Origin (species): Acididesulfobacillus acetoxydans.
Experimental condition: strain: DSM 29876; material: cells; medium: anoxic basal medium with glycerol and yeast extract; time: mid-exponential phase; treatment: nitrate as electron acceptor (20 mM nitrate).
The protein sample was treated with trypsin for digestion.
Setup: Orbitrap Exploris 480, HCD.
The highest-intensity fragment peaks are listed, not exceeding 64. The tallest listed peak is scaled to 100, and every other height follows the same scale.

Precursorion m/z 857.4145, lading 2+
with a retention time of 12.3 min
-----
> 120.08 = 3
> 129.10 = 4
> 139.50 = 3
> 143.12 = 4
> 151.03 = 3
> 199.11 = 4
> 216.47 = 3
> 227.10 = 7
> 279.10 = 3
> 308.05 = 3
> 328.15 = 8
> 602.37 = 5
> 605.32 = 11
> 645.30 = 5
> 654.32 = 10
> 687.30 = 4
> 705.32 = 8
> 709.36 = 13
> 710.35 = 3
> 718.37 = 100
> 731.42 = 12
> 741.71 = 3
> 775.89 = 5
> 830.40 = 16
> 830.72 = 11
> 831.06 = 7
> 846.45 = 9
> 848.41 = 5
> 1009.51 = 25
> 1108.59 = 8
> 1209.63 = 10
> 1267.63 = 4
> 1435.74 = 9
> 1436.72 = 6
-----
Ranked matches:
1. YDPETVYDEGKNRK: very strong, 99%
Mods: none | Theoretical neutral mass: 1712.8006 Da | Share of listed intensity explained: 75% | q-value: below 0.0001
Peaks accounted for:
-----
> 120.08 = 3 [?]
> 129.10 = 4 [y1-18]
> 139.50 = 3 [?]
> 143.12 = 4 [?]
> 151.03 = 3 [?]
> 199.11 = 4 [internal-PE-28]
> 216.47 = 3 [?]
> 227.10 = 7 [internal-PE]
> 279.10 = 3 [b2]
> 308.05 = 3 [?]
> 328.15 = 8 [internal-PET]
> 602.37 = 5 [y5]
> 605.32 = 11 [y10^2]
> 645.30 = 5 [?]
> 654.32 = 10 [?]
> 687.30 = 4 [b6-18]
> 705.32 = 8 [b6]
> 709.36 = 13 [y12-18^2]
> 710.35 = 3 [?]
> 718.37 = 100 [y12^2]
> 731.42 = 12 [y6]
> 741.71 = 3 [?]
> 775.89 = 5 [y13^2]
> 830.40 = 16 [?]
> 830.72 = 11 [?]
> 831.06 = 7 [?]
> 846.45 = 9 [y7]
> 848.41 = 5 [precursor-18^2]
> 1009.51 = 25 [y8]
> 1108.59 = 8 [y9]
> 1209.63 = 10 [y10]
> 1267.63 = 4 [?]
> 1435.74 = 9 [y12]
> 1436.72 = 6 [?]
-----